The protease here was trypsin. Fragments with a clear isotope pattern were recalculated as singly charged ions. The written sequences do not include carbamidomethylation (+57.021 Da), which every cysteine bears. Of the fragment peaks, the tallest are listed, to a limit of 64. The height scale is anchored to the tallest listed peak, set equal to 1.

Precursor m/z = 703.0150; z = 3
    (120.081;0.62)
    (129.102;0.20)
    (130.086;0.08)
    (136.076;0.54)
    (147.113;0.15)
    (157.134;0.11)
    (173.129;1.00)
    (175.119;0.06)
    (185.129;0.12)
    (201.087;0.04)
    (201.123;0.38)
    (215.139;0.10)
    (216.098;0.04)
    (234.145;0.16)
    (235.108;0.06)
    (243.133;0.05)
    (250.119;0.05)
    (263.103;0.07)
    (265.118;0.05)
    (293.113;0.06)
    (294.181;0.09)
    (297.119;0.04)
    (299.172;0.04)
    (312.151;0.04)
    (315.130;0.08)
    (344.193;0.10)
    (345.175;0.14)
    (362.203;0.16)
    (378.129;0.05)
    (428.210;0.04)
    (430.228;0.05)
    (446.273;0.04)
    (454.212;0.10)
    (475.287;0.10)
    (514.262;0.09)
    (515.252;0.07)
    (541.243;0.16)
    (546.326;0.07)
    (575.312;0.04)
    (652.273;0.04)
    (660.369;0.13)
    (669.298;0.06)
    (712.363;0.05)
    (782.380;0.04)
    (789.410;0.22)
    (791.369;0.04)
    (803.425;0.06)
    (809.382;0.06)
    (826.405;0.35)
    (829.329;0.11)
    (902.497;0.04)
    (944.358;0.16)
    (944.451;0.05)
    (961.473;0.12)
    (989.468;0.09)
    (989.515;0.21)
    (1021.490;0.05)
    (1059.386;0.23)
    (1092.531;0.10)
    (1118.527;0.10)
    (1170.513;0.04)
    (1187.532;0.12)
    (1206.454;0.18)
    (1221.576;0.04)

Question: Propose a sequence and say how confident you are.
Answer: LERDPTNYESIENAIQSK
Chance of being right: 99%

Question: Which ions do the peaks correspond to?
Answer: y1 +K (147.113); y2 +S (234.145); y3 +Q (362.203); y4 +I (475.287); y5 +A (546.326); y6 +N (660.369); y7 +E (789.410); y8 +I (902.497); b2 +LE (243.133); b4 +RD (514.262); b6 +PT (712.363); b7 +N (826.405); b8 +Y (989.468); y1-18 (129.102); y1-17 (130.086); y3-18 (344.193); y3-17 (345.175); b7-17 (809.382); b10-18 (1187.532); a2 (215.139); a8 (961.473); ENA-18 internal (297.119); NAI internal (299.172); ENA internal (315.130); IENA internal (428.210); Y immonium (136.076)

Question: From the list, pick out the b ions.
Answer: b2, b4, b6, b7 and b8.

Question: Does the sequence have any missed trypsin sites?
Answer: The count is 1, after R3.